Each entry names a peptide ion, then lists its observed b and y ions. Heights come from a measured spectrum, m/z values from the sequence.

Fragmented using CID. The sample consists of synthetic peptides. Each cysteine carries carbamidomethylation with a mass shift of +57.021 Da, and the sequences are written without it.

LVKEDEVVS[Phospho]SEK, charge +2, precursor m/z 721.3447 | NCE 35
276.16, 2 y_2; 341.25, 6 b_3; 357.69, 2 b_6++; 363.19, 10 y_3
429.19, 2 y_7++; 456.76, 2 b_8++; 470.30, 17 b_4; 486.70, 1 y_8++
530.19, 27 y_4; 551.22, 13 y_9++; 583.77, 100 b_10++; 585.32, 21 b_5
615.27, 62 y_10++; 629.25, 18 y_5; 648.29, 3 b_11++; 664.80, 10 y_11++
714.37, 4 b_6; 728.32, 2 y_6; 813.44, 13 b_7; 857.37, 9 y_7
912.50, 26 b_8; 972.39, 11 y_8; 1101.43, 8 y_9; 1166.53, 1 b_10
1229.53, 7 y_10; 1295.58, 3 b_11

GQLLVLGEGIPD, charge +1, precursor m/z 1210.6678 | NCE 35
624.41, 2 b_6; 681.43, 1 b_7; 810.47, 5 b_8; 867.49, 15 b_9
980.58, 100 b_10; 1077.63, 7 b_11; 1153.65, 2 y_11

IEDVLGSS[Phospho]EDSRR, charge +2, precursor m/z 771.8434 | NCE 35
358.16, 2 b_3; 418.25, 6 y_3; 457.23, 2 b_4; 487.19, 1 y_8++
533.28, 1 y_4; 543.73, 2 y_9++; 570.31, 2 b_5; 593.27, 10 y_10++
627.33, 1 b_6; 650.78, 7 y_11++; 662.32, 3 y_5; 714.37, 100 b_7
715.30, 3 y_12++; 829.32, 2 y_6; 973.37, 7 y_8; 1086.46, 2 y_9
1125.43, 1 b_10

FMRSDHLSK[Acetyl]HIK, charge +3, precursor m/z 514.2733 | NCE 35
147.11, 1 y_1; 199.13, 1 y_3++; 260.20, 8 y_2; 261.63, 2 b_4++
284.18, 4 y_4++; 327.70, 3 y_5++; 384.24, 38 y_6++; 387.67, 80 b_6++
397.26, 7 y_3; 435.22, 17 b_3; 444.21, 74 b_7++; 452.77, 45 y_7++
487.73, 13 b_8++; 553.80, 2 y_9++; 567.36, 18 y_4; 572.78, 5 b_9++
631.85, 19 y_10++; 637.28, 41 b_5; 641.31, 50 b_10++; 654.39, 100 y_5
697.85, 73 b_11++; 767.48, 38 y_6; 774.34, 46 b_6; 887.42, 3 b_7
904.54, 1 y_7; 974.45, 1 b_8; 1144.56, 3 b_9

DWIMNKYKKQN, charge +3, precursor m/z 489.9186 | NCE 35
302.11, 12 b_2; 415.20, 2 b_3; 461.76, 6 y_7++; 517.31, 2 y_4
527.28, 19 y_8++; 583.82, 100 y_9++; 604.32, 1 b_9++; 668.35, 4 b_10++
680.37, 2 y_5

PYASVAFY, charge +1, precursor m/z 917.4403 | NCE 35
261.12, 8 b_2; 329.15, 7 y_2; 332.16, 57 b_3; 400.19, 2 y_3
419.19, 17 b_4; 499.26, 1 y_4; 518.26, 32 b_5; 586.29, 5 y_5
589.30, 80 b_6; 657.32, 4 y_6; 736.37, 100 b_7; 820.39, 1 y_7

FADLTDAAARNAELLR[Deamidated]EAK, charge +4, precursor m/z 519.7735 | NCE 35
218.15, 2 y_2; 219.11, 7 b_2; 309.18, 1 y_5++; 334.14, 6 b_3
347.19, 1 y_3; 365.73, 2 y_6++; 400.89, 8 y_10+++; 424.57, 27 y_11+++
430.25, 12 y_7++; 447.22, 9 b_4; 448.25, 35 y_12+++; 465.77, 8 y_8++
471.93, 28 y_13+++; 504.28, 38 y_4; 510.27, 37 y_14+++; 543.96, 5 y_15+++
548.27, 4 b_5; 573.78, 2 b_11++; 577.30, 2 b_16+++; 581.65, 4 y_16+++
600.84, 51 y_10++; 609.30, 4 b_12++; 617.36, 2 y_5; 620.31, 15 b_17+++
636.36, 100 y_11++; 643.99, 3 b_18+++; 663.30, 40 b_6; 671.88, 34 y_12++
673.82, 3 b_13++; 707.39, 12 y_13++; 734.34, 24 b_7; 764.91, 10 y_14++
805.37, 15 b_8; 815.43, 8 y_15++; 876.41, 4 b_9

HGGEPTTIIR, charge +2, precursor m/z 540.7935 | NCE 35
175.12, 8 y_1; 195.09, 23 b_2; 252.11, 5 b_3; 288.20, 2 y_2
350.72, 2 y_6++; 381.15, 42 b_4; 401.29, 5 y_3; 443.75, 1 y_8++
453.74, 2 b_9++; 472.26, 2 y_9++; 478.20, 2 b_5; 502.33, 7 y_4
579.25, 2 b_6; 603.38, 3 y_5; 680.30, 2 b_7; 700.44, 100 y_6
793.38, 5 b_8; 829.48, 11 y_7; 886.50, 51 y_8; 906.47, 8 b_9
943.52, 76 y_9

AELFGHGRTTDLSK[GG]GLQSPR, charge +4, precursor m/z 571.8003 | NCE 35
201.09, 8 b_2; 272.17, 4 y_2; 314.17, 4 b_3; 329.19, 1 y_6++
359.20, 15 y_3; 433.55, 1 b_12+++; 434.72, 1 b_8++; 450.26, 6 y_7++
461.24, 1 b_4; 485.25, 1 b_9++; 487.26, 27 y_4; 493.77, 12 y_8++
518.26, 3 b_5; 524.95, 2 y_13+++; 535.77, 2 b_10++; 543.28, 28 b_14+++
543.96, 16 y_14+++; 550.31, 12 y_9++; 562.28, 1 b_15+++; 589.65, 9 y_15+++
593.29, 15 b_11++; 600.35, 20 y_5; 608.65, 18 y_16+++; 642.67, 6 b_17+++
649.83, 8 b_12++; 655.32, 2 b_6; 657.37, 44 y_6; 658.35, 47 y_11++
671.68, 4 b_18+++; 693.34, 7 b_13++; 695.37, 100 y_18+++; 738.39, 4 y_19+++
786.93, 1 y_13++; 814.41, 4 b_14++; 815.44, 6 y_14++; 842.92, 3 b_15++
899.51, 4 y_7; 912.48, 2 y_16++